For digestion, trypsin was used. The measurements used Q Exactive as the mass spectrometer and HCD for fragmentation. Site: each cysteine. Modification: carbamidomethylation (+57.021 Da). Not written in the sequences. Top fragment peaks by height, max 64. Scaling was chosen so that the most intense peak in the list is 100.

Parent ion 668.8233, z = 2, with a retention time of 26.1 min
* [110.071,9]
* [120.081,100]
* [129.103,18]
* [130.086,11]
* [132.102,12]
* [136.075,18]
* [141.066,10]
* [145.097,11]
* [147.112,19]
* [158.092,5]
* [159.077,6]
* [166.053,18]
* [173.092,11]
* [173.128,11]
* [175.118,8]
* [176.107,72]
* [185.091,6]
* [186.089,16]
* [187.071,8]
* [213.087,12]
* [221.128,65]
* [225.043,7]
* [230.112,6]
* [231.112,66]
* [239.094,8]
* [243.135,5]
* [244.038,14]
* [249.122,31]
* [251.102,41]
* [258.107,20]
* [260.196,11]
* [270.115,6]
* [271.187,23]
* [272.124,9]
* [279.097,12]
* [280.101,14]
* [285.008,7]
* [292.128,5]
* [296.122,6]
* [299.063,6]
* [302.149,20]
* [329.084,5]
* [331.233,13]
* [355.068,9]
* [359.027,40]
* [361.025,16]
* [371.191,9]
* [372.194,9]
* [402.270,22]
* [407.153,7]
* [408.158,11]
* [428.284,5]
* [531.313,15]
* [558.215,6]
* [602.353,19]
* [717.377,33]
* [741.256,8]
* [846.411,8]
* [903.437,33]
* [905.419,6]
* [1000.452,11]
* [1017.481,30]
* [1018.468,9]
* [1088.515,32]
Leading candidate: FTANGEDAEAALK [confident]
PTMs: none | Order not fixed by the main ion series: F1-T2
Ions assigned: 120.081 -> immonium F, 129.103 -> y1-H2O, 130.086 -> y1-NH3, 145.097 -> int. TA-CO, 147.112 -> y1, 159.077 -> int. GE-CO, 173.092 -> int. TA, 187.071 -> int. GE, 221.128 -> a2, 231.112 -> b2-H2O, 249.122 -> b2, 260.196 -> y2, 272.124 -> int. AEA, 302.149 -> b3-H2O, 331.233 -> y3, 402.270 -> y4, 531.313 -> y5, 602.353 -> y6, 717.377 -> y7, 846.411 -> y8, 903.437 -> y9, 1000.452 -> y10-NH3, 1017.481 -> y10, 1088.515 -> y11